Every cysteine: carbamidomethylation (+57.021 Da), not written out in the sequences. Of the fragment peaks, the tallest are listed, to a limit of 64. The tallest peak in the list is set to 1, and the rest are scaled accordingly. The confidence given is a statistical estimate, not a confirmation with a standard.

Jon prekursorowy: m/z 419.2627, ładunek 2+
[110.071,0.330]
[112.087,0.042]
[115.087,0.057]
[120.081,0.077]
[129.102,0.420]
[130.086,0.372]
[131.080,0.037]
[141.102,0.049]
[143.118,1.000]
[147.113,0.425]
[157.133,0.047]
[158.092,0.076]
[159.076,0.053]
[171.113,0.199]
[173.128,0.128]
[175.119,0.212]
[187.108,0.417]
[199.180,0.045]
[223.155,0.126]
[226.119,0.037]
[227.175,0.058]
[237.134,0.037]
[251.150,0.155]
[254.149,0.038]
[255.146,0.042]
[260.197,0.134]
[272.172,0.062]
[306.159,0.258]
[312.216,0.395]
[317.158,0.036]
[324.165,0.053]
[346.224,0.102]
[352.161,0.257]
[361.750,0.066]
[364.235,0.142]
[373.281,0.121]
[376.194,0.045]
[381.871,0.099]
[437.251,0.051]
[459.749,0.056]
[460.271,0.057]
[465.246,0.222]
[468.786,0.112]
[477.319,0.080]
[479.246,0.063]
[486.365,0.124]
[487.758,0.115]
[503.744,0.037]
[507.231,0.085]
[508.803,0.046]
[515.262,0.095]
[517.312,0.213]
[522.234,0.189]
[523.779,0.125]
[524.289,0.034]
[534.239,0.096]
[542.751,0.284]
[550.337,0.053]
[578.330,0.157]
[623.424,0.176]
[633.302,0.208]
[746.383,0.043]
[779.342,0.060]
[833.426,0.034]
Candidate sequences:
1) N(deam)VHILLK (confidence 0.99)
Chemical formula: C39H68N10O10
Calculated monoisotopic mass: 836.5120 Da
Precursor error: -1.4 ppm
Matched intensity: 44%
Cleavages seen: 6 of 6
Protein's organism: Homo sapiens
Neutral mass: 836.511 Da
Peak identities: Imm-H 110.071, y1-H2O+ 129.102, y1-NH3+ 130.086, y1+ 147.113, a2+ 187.108, y2+ 260.197, y5++ 312.216, a3+ 324.165, b3+ 352.161, y6++ 361.750, int. HIL 364.235, y3+ 373.281, a4+ 437.251, b4+ 465.246, int. HILL 477.319, y4+ 486.365, a5+ 550.337, b5+ 578.330, y5+ 623.424

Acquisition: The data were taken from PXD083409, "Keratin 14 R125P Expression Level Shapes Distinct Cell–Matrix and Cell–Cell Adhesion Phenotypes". Sample origin: Homo sapiens. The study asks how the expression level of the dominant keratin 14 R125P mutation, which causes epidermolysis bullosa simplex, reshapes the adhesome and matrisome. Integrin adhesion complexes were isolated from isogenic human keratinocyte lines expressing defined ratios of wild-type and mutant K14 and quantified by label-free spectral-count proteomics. Experimental condition: material: integrin adhesion complexes from keratinocytes; time: 72 h culture; extract: DTBP-crosslinked integrin adhesion complex isolation, in-gel trypsin digestion. Digestion protease: trypsin. The instrument used was Q Exactive HF.